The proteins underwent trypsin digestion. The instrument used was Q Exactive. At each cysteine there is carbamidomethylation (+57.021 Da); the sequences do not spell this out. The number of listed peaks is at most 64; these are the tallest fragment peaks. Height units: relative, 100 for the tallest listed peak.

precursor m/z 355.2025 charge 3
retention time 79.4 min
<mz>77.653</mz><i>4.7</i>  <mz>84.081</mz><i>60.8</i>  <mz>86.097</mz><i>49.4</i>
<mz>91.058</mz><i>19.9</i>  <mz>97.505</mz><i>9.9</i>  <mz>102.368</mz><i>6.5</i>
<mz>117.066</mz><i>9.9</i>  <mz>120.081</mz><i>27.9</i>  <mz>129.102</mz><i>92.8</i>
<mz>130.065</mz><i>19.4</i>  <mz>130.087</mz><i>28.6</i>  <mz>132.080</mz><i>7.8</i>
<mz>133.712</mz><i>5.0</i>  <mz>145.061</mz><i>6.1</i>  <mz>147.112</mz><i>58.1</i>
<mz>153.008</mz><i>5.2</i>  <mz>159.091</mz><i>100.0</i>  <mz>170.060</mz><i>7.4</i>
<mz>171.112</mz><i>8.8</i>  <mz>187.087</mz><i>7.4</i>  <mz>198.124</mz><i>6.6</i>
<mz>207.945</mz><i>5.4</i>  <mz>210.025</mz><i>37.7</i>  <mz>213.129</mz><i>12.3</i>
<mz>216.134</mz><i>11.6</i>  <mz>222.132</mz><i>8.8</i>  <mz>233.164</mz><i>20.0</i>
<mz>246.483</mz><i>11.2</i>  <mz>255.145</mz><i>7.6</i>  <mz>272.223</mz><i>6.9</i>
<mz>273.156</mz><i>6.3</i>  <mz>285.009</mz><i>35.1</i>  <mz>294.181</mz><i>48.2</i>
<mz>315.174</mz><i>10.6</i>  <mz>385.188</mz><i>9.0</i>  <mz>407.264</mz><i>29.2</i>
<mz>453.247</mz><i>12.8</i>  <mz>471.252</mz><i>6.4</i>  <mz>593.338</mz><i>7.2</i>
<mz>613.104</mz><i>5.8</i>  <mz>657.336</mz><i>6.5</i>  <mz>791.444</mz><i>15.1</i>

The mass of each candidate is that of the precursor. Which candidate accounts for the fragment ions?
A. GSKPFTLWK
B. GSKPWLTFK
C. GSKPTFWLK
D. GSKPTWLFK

Choice D (GSKPTWLFK). Totals of matched b and y ions: 4 for A, 5 for B, 6 for C and 9 for D.

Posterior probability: 99%
Fragment assignments: 84.081 imm(K-NH3), 86.097 imm(L/I), 117.066 a2, 120.081 imm(F), 129.102 y1-H2O, 130.087 y1-NH3, 145.061 b2, 147.112 y1, 159.091 imm(W), 198.124 internal-SK-H2O, 216.134 internal-SK, 255.145 b3-H2O, 273.156 b3, 294.181 y2, 385.188 internal-PTW, 407.264 y3, 453.247 b5-H2O, 471.252 b5, 593.338 y4, 657.336 b6, 791.444 y6